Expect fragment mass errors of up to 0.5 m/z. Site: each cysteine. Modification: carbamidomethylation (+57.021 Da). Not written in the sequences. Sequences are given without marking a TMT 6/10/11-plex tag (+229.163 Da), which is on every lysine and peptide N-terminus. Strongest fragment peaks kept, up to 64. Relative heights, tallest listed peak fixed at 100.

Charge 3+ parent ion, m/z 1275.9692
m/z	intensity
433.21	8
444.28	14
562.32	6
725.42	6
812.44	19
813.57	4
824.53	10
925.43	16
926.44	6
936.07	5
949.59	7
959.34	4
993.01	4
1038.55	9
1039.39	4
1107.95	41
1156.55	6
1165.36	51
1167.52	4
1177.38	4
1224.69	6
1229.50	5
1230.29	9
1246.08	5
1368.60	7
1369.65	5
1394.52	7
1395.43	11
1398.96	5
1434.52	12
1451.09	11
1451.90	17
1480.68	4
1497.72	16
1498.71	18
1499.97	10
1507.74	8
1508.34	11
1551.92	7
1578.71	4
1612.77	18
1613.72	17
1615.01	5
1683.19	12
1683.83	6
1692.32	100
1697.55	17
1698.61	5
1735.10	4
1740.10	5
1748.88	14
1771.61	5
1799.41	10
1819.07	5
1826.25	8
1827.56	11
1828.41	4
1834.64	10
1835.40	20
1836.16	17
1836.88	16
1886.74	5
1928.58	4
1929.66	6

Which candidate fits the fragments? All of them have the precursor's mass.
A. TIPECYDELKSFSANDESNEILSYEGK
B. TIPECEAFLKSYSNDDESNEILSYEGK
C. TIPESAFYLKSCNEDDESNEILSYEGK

Select B (TIPECEAFLKSYSNDDESNEILSYEGK). Looking at matched b and y ions, we get 21 for A, 29 for B and 20 for C.

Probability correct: 99%
Marked peaks:
m/z 1165.36: b16²⁺
m/z 1107.95: b15²⁺
m/z 812.44: y5
m/z 1498.71: y22²⁺ or b22-H2O²⁺
m/z 1612.77: y12
m/z 1697.55: b25²⁺
m/z 1613.72: y12+i
m/z 1497.72: y11
m/z 925.43: y6
m/z 444.28: b2
m/z 1434.52: y21²⁺
m/z 1683.19: y25-NH3²⁺ or y25-H2O²⁺
m/z 1451.09: b21²⁺
m/z 824.53: b10²⁺
m/z 1038.55: y7
m/z 1507.74: b22²⁺
m/z 433.21: y2
m/z 1394.52: b20²⁺
m/z 949.59: b12²⁺
m/z 1368.60: y10
m/z 562.32: y3
m/z 926.44: y6+i
m/z 725.42: y4
m/z 1369.65: y10+i
m/z 1398.96: y20²⁺
m/z 1229.50: b17²⁺
m/z 1578.71: y23²⁺
m/z 1167.52: y8
m/z 1039.39: y7+i
m/z 993.01: b13²⁺
m/z 813.57: y5+i
m/z 959.34: b6
m/z 1480.68: y11-NH3